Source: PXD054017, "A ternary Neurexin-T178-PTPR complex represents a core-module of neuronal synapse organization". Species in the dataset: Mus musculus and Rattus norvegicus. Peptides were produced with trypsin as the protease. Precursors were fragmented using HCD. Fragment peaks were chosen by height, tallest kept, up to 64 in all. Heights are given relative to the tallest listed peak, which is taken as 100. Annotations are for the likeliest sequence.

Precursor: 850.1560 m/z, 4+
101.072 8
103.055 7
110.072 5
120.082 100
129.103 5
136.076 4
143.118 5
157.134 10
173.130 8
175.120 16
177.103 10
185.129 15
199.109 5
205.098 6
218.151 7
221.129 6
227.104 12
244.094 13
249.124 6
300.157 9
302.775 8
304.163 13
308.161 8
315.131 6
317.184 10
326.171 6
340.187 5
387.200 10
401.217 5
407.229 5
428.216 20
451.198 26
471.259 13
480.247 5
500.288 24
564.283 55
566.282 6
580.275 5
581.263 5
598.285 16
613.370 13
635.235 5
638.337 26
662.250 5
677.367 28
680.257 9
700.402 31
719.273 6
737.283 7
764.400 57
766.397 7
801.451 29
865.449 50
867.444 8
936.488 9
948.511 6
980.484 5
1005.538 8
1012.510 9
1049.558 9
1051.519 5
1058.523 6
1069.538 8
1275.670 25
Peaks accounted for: 101.072 -> Q immonium; 110.072 -> H immonium; 120.082 -> F immonium; 157.134 -> a2; 175.120 -> y1; 177.103 -> int. GF-CO; 185.129 -> b2; 205.098 -> int. GF; 221.129 -> int. FT-CO; 244.094 -> int. DQ; 249.124 -> int. FT; 300.157 -> b3; 304.163 -> y2; 315.131 -> int. ADQ; 387.200 -> y3-CH4SO; 428.216 -> b4; 451.198 -> y3; 500.288 -> y4-CH4SO; 564.283 -> y4; 613.370 -> y5-CH4SO; 662.250 -> b6-H2O; 677.367 -> y5; 680.257 -> b6; 700.402 -> y6-CH4SO; 719.273 -> b7-H2O; 737.283 -> b7; 764.400 -> y6; 801.451 -> y7-CH4SO; 865.449 -> y7; 1005.538 -> y9-CH4SO; 1012.510 -> y8; 1051.519 -> y9-H2O; 1069.538 -> y9
Assignment: LADQC[+47.9847]TGLQGFLVFHSFGGGTGSGFTSLLM[+15.9949]ER
How sure: toss-up
Measured neutral mass: 3396.595 Da